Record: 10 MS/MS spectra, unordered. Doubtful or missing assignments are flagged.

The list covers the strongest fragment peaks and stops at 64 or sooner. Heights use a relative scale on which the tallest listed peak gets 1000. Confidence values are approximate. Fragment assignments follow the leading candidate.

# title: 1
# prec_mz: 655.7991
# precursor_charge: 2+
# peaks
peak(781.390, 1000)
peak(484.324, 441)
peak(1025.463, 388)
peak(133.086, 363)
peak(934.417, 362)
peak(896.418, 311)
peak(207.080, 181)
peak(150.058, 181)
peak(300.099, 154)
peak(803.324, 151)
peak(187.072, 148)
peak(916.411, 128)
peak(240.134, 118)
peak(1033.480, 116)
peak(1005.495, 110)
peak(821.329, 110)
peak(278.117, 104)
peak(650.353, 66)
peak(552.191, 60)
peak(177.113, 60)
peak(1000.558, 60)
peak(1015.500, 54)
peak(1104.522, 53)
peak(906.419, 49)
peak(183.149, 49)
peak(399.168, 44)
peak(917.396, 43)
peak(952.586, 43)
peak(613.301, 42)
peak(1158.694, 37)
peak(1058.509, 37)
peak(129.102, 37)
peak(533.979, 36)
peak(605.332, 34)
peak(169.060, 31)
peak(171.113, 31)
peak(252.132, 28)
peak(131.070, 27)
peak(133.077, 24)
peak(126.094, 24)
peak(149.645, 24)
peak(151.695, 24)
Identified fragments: {"150.058": "y1+ +M", "207.080": "y2+ +G", "278.117": "y3+ +A", "896.418": "y9+", "1025.463": "y10+ +E", "187.072": "b2+ +EG", "552.191": "b5+ +VED[Cation:Na]", "821.329": "b8+ +PAT", "934.417": "b9+ +I", "1033.480": "b10+ +V", "1104.522": "b11+ +A", "169.060": "b2-H2O+", "803.324": "b8-H2O+", "916.411": "b9-H2O+", "906.419": "a9+", "1005.495": "a10+", "171.113": "internal VA"}
Best candidate: EGVEDPATIVAGM with a sodium ion in place of a proton (+21.982 Da); the site is not settled (confidence 0.90)
From protein: Dihydrolipoyllysine-residue succinyltransferase component of 2-oxoglutarate dehydrogenase complex, mitochondrial (LOC113492358, A0A7E5VBH2)

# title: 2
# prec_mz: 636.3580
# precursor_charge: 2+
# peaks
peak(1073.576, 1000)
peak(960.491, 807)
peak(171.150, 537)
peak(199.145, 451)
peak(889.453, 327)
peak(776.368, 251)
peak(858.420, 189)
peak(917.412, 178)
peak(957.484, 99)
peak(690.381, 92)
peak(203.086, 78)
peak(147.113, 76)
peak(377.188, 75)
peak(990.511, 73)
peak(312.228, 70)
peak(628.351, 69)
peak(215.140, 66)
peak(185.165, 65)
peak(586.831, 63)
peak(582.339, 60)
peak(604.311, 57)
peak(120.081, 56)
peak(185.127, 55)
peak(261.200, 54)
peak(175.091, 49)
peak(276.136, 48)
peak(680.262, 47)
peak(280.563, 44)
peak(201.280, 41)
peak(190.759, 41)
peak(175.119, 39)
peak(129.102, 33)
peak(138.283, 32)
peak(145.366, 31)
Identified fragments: {"147.113": "y1+ +K", "582.339": "y5+", "776.368": "y7+ +GD[Cation:Na]", "889.453": "y8+ +L", "960.491": "y9+ +A", "1073.576": "y10+ +I", "586.831": "y11++ +V", "199.145": "b2+ +VV", "312.228": "b3+ +I", "690.381": "b7+", "129.102": "y1-H2O+", "171.150": "a2+", "185.127": "internal IA"}
Best candidate: VVIALGDHLNAK with a sodium ion in place of a proton (+21.982 Da) (unlocalised) (confidence 0.90)

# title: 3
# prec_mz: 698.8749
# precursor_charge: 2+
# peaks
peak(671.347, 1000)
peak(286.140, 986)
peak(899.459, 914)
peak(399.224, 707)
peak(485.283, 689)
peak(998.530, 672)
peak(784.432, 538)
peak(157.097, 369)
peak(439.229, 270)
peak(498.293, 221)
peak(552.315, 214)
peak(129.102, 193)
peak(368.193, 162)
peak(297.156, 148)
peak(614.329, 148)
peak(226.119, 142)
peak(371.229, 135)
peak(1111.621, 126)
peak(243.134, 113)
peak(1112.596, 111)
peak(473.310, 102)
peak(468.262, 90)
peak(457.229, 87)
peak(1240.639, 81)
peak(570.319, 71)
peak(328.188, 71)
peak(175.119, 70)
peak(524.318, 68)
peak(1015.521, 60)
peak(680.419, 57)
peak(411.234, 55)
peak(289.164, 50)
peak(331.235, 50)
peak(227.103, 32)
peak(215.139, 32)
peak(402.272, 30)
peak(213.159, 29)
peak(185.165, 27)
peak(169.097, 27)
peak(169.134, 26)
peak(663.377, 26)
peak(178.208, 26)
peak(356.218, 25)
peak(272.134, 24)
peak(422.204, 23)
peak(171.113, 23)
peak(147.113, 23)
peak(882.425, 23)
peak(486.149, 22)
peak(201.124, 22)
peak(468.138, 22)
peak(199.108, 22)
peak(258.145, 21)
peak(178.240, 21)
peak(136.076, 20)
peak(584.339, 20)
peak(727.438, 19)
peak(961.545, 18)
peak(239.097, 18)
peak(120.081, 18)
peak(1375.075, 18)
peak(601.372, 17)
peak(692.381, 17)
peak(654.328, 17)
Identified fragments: {"175.119": "y1+ +R", "289.164": "y2+ +N", "485.283": "y4+ +PV", "614.329": "y5+ +E", "671.347": "y6+ +G", "784.432": "y7+ +I", "899.459": "y8+ +D", "998.530": "y9+ +V", "1111.621": "y10+ +L", "157.097": "b1+ +[Carbamyl]-L", "286.140": "b2+ +E", "399.224": "b3+ +L", "498.293": "b4+ +V", "272.134": "y2-NH3+", "468.262": "y4-NH3+", "654.328": "y6-NH3+", "882.425": "y8-NH3+", "129.102": "a1+", "258.145": "a2+", "371.229": "a3+", "171.113": "internal IG", "185.165": "internal LV-CO", "199.108": "internal EP-CO", "213.159": "internal LV", "215.139": "internal EL-CO", "227.103": "internal EP", "243.134": "internal EL", "328.188": "internal LVD", "457.229": "internal ELVD"}
Best candidate: [Carbamyl]-LELVDIGEPVNR (confidence 0.90)
PTMs: carbamylation on the N-terminus
Error: -0.4 ppm
Backbone bonds with an ion: 10 of 11
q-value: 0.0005

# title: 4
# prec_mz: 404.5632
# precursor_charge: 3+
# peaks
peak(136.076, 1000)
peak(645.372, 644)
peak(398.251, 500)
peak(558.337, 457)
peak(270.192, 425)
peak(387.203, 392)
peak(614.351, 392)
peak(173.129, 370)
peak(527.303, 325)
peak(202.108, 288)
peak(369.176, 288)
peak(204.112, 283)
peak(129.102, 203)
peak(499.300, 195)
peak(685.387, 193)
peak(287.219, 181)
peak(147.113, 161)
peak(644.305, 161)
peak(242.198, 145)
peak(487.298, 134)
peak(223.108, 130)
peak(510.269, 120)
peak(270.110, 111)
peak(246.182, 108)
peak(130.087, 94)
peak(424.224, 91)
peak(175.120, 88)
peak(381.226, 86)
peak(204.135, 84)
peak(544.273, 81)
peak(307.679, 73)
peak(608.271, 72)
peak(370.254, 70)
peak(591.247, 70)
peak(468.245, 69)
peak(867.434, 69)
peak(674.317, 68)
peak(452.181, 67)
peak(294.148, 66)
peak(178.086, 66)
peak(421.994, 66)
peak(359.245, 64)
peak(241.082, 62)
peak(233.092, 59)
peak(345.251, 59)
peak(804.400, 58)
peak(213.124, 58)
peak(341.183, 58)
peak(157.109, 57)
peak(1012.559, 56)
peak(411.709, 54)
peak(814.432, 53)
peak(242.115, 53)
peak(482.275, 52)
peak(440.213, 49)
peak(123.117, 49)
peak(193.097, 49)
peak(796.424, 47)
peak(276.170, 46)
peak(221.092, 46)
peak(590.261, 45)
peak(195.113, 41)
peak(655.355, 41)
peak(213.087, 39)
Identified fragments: {"147.113": "y1+ +K", "246.182": "y2+ +V", "345.251": "y3+ +V", "173.129": "y3++", "614.351": "y6+ +GT[Dehydrated]E", "307.679": "y6++", "685.387": "y7+ +A", "814.432": "y8+ +E", "270.192": "b2+ +RI", "398.251": "b3+ +Q", "655.355": "b6+ +EAG", "867.434": "b8+ +T[Dehydrated]E", "129.102": "y1-H2O+", "130.087": "y1-NH3+", "796.424": "y8-H2O+", "381.226": "b3-NH3+", "510.269": "b4-NH3+", "242.198": "a2+", "370.254": "a3+", "270.110": "internal GT[Dehydrated]E", "369.176": "internal GT[Dehydrated]EV"}
Best candidate: RIQEAGT[Dehydrated]EVVK (confidence 0.60) or RIQEAGTE[Dehydrated]VVK (confidence 0.25)
The peaks do not settle the modification site.

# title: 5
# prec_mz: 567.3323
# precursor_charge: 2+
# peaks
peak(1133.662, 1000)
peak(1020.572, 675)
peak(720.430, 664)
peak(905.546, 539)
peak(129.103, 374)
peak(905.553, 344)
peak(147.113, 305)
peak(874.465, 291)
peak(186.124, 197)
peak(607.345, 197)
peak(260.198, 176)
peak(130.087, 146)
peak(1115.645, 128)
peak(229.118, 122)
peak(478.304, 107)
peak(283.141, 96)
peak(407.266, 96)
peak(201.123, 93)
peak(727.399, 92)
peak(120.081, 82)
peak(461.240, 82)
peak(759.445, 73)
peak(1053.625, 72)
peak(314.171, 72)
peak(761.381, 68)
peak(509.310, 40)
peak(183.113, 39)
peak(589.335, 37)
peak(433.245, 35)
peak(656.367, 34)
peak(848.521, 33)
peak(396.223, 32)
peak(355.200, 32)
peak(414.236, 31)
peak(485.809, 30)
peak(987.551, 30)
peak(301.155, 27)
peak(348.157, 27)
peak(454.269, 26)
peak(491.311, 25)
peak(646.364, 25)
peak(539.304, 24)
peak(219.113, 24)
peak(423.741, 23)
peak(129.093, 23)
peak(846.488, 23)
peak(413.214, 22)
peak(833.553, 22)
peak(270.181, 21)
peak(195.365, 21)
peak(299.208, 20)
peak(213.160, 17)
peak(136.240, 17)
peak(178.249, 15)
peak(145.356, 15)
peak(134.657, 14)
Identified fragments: {"147.113": "y1+ +K", "260.198": "y2+ +I", "407.266": "y3+ +F", "478.304": "y4+ +A", "607.345": "y5+ +E", "720.430": "y6+ +L", "848.521": "y7+ +K", "905.546": "y8+ +G", "1020.572": "y9+ +D", "229.118": "b2+ +LD", "414.236": "b4+ +GK", "656.367": "b6+ +LE", "727.399": "b7+ +A", "874.465": "b8+ +F", "987.551": "b9+ +I", "129.103": "y1-H2O+", "130.087": "y1-NH3+", "589.335": "y5-H2O+", "396.223": "b4-H2O+", "509.310": "b5-H2O+", "355.200": "b7-H2O++", "201.123": "a2+", "1133.662": "precursor+", "186.124": "internal GK", "219.113": "internal AF", "299.208": "internal GKL", "314.171": "internal LEA", "348.157": "internal EAF", "461.240": "internal LEAF", "120.081": "F immonium"}
Best candidate: LDGKLEAFIK (confidence 0.99)
PTMs: none
Error: +0.7 ppm
Backbone bonds with an ion: 9 of 9
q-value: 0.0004
From protein: Protein disulfide-isomerase (LOC113501793, A0A7E5WEJ6)
Specificity: one end was not made by the enzyme

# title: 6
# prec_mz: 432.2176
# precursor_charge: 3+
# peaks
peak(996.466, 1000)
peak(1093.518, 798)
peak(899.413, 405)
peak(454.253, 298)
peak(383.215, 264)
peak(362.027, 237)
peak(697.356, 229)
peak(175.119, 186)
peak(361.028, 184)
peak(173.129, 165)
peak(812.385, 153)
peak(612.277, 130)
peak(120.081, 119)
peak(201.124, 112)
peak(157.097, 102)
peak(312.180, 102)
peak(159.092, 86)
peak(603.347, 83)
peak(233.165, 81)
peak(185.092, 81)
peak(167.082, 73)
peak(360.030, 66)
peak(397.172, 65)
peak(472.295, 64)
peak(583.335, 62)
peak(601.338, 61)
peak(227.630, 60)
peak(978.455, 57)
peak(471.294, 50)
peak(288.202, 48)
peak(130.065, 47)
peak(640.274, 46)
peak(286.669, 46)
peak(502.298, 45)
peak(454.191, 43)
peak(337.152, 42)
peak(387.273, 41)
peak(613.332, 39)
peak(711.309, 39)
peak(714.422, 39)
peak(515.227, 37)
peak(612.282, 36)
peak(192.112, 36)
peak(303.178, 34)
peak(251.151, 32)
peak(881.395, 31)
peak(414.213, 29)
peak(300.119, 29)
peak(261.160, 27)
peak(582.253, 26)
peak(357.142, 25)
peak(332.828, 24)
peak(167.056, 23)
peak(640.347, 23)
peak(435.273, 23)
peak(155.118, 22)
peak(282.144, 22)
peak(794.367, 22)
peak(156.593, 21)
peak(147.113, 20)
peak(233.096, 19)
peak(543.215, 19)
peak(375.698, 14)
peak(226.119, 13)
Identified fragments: {"175.119": "y1+ +R", "312.180": "y2+ +H", "156.593": "y2++", "383.215": "y3+ +A", "192.112": "y3++", "454.253": "y4+ +A", "227.630": "y4++", "697.356": "y6+ +GW", "812.385": "y7+ +D", "899.413": "y8+ +S", "996.466": "y9+ +P", "332.828": "y9+++", "1093.518": "y10+ +P", "201.124": "b2+ +LS", "794.367": "y7-H2O+", "881.395": "y8-H2O+", "978.455": "y9-H2O+", "173.129": "a2+", "157.097": "internal SP-CO", "167.082": "internal SP-H2O", "185.092": "internal SP", "282.144": "internal SPP", "300.119": "internal PSD", "357.142": "internal PSDG", "397.172": "internal PPSD", "454.191": "internal PPSDG", "640.274": "internal PPSDGW", "159.092": "W immonium"}
Best candidate: LSPPSDGWAAHR selected as M+1 (confidence 0.99)
PTMs: none
Backbone bonds with an ion: 9 of 11
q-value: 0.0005
From protein: TAR DNA-binding protein 43 (LOC113498405, A0A7E5W0S8)

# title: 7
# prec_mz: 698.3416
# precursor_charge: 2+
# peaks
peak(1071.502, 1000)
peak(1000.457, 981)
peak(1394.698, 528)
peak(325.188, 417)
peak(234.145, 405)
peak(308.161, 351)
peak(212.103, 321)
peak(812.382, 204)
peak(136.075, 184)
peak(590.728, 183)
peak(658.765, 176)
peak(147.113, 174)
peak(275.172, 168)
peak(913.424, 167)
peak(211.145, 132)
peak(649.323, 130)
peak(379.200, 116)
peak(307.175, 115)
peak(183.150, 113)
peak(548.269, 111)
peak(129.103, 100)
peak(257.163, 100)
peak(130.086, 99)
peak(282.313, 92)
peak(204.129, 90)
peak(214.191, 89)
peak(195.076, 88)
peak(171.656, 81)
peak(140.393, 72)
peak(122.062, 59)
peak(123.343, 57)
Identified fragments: {"147.113": "y1+ +K", "275.172": "y2+ +Q", "548.269": "y5+ +ASN[Deamidated]", "649.323": "y6+ +T", "812.382": "y7+ +Y", "913.424": "y8+ +T", "1000.457": "y9+ +S", "1071.502": "y10+ +A", "212.103": "b2+ +NP", "325.188": "b3+ +L", "129.103": "y1-H2O+", "130.086": "y1-NH3+", "257.163": "y2-H2O+", "195.076": "b2-NH3+", "307.175": "b3-H2O+", "308.161": "b3-NH3+", "379.200": "b4-NH3+", "183.150": "internal PL-CO", "211.145": "internal PL", "136.075": "Y immonium"}
Best candidate: NPLASTYTASN[Deamidated]QK (confidence 0.98)
PTMs: deamidation on N11
Error: +0.6 ppm
Backbone bonds with an ion: 9 of 12
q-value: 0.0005
From protein: CDGSH iron-sulfur domain-containing protein 3, mitochondrial (LOC113493704, A0A7E5VH16)

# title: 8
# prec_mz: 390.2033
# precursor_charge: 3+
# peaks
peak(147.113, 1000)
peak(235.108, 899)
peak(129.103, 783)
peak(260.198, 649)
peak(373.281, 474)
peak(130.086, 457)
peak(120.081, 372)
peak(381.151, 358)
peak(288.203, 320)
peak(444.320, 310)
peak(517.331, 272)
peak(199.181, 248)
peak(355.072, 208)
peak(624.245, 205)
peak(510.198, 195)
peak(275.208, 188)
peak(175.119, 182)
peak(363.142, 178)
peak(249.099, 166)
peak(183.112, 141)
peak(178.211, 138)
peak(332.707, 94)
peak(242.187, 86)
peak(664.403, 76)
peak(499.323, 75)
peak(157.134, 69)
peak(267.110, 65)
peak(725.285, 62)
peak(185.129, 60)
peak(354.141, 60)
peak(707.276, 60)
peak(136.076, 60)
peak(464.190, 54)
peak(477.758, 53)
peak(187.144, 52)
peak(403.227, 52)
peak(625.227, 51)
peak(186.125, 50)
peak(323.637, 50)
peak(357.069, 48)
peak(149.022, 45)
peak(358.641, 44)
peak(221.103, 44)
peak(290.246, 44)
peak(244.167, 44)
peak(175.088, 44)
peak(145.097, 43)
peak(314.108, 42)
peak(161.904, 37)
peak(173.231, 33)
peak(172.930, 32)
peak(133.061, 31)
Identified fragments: {"147.113": "y1+ +K", "260.198": "y2+ +L", "373.281": "y3+ +L", "187.144": "y3++", "444.320": "y4+ +A", "381.151": "b3+ +N[Deamidated]QH", "510.198": "b4+ +E", "624.245": "b5+ +N", "725.285": "b6+ +T", "363.142": "b6++", "129.103": "y1-H2O+", "130.086": "y1-NH3+", "242.187": "y2-H2O+", "707.276": "b6-H2O+", "354.141": "b6-H2O++", "157.134": "internal AL-CO", "185.129": "internal AL", "249.099": "internal HE-H2O", "267.110": "internal HE"}
Best candidate: N[Deamidated]QHENTALLK (confidence 0.90) or NQ[Deamidated]HENTALLK (confidence 0.10)
The peaks do not settle the modification site.
PTMs: deamidation on N1
Error: -0.3 ppm
Backbone bonds with an ion: 7 of 9
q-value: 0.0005

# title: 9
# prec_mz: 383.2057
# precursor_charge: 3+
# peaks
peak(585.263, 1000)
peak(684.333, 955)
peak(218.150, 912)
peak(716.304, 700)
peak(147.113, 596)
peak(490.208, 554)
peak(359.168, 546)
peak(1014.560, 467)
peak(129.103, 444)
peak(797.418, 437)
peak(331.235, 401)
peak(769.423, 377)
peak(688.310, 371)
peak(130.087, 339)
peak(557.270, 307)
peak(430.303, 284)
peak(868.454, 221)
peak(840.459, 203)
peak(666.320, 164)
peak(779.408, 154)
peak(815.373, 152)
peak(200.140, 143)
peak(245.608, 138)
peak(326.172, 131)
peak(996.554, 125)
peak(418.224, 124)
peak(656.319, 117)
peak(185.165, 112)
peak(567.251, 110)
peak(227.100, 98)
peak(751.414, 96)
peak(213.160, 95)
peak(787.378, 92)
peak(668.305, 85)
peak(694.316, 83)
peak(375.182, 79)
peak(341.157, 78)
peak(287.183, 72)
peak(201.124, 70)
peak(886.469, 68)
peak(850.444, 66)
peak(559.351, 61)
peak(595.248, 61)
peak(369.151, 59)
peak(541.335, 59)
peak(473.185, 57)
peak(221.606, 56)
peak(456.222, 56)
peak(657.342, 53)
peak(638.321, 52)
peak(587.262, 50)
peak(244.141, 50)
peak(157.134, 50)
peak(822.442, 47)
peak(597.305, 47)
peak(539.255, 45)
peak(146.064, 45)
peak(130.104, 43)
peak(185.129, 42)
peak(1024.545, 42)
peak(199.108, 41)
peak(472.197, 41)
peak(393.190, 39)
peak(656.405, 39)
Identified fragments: {"147.113": "y1+ +K", "218.150": "y2+ +A", "331.235": "y3+ +I", "430.303": "y4+ +V", "559.351": "y5+ +E", "656.405": "y6+ +P", "1014.560": "y9+ +SRD", "375.182": "b3+ +MSR", "490.208": "b4+ +D", "245.608": "b4++", "587.262": "b5+ +P", "716.304": "b6+ +E", "815.373": "b7+ +V", "129.103": "y1-H2O+", "130.087": "y1-NH3+", "200.140": "y2-H2O+", "201.124": "y2-NH3+", "541.335": "y5-H2O+", "996.554": "y9-H2O+", "472.197": "b4-H2O+", "473.185": "b4-NH3+", "456.222": "b8-NH3++", "688.310": "a6+", "787.378": "a7+", "157.134": "internal IA-CO", "185.129": "internal IA", "185.165": "internal VI-CO", "213.160": "internal VI", "244.141": "internal SR", "326.172": "internal PEV", "341.157": "internal SRD-H2O", "359.168": "internal SRD", "130.104": "y1-H2O+ isotope"}
Best candidate: MSRDPEVIAK selected as M+2 (confidence 0.99)
PTMs: none
Backbone bonds with an ion: 8 of 9
From protein: La protein homolog (LOC113506909, A0A7E5WXI8)

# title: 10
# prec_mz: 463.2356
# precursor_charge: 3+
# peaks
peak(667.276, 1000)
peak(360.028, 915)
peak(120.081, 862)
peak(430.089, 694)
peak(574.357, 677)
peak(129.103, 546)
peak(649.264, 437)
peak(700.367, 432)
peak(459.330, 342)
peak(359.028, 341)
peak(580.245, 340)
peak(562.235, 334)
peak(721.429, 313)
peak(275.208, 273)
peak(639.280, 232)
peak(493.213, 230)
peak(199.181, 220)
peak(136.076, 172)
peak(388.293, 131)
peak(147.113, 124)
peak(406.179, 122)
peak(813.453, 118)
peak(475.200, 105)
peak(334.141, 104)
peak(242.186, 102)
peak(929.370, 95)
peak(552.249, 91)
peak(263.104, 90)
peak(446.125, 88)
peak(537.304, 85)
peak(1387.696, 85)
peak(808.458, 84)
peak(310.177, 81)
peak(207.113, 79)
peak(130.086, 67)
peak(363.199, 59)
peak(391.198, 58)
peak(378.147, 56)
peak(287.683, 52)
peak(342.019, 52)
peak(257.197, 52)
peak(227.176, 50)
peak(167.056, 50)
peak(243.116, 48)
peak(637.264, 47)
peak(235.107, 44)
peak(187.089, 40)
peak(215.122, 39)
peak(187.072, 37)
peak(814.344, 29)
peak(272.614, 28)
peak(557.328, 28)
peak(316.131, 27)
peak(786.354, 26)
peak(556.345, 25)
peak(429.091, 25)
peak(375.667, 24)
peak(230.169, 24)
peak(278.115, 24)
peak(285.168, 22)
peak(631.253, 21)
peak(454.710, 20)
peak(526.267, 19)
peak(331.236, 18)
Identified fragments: {"147.113": "y1+ +K", "275.208": "y2+ +K", "388.293": "y3+ +L", "459.330": "y4+ +A", "230.169": "y4++", "574.357": "y5+ +D", "287.683": "y5++", "721.429": "y6+ +F", "808.458": "y7+ +S", "493.213": "b4+", "580.245": "b5+ +S", "667.276": "b6+ +S", "814.344": "b7+ +F", "929.370": "b8+ +D", "129.103": "y1-H2O+", "130.086": "y1-NH3+", "257.197": "y2-H2O+", "556.345": "y5-H2O+", "557.328": "y5-NH3+", "243.116": "b2-H2O+", "406.179": "b3-H2O+", "475.200": "b4-H2O+", "562.235": "b5-H2O+", "649.264": "b6-H2O+", "552.249": "a5+", "639.280": "a6+", "786.354": "a7+", "1387.696": "precursor+", "187.072": "internal DA", "207.113": "internal SF-CO", "235.107": "internal SF", "242.186": "internal LK", "263.104": "internal FD", "334.141": "internal FDA", "120.081": "F immonium", "136.076": "Y immonium"}
Best candidate: M[Oxidation]LYS[Dehydrated]SSFDALKK (confidence 0.30) or M[Oxidation]LYSS[Dehydrated]SFDALKK (confidence 0.05) or none of these (confidence 0.65)
The peaks do not settle the modification site.

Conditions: Species in the dataset: Spodoptera frugiperda and Trichoplusia ni. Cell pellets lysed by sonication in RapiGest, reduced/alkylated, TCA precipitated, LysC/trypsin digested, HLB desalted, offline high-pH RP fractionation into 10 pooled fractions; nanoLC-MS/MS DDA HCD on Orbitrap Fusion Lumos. The digest was prepared with trypsin. Processing: isotope clusters collapsed and converted to charge 1; other peaks left as measured.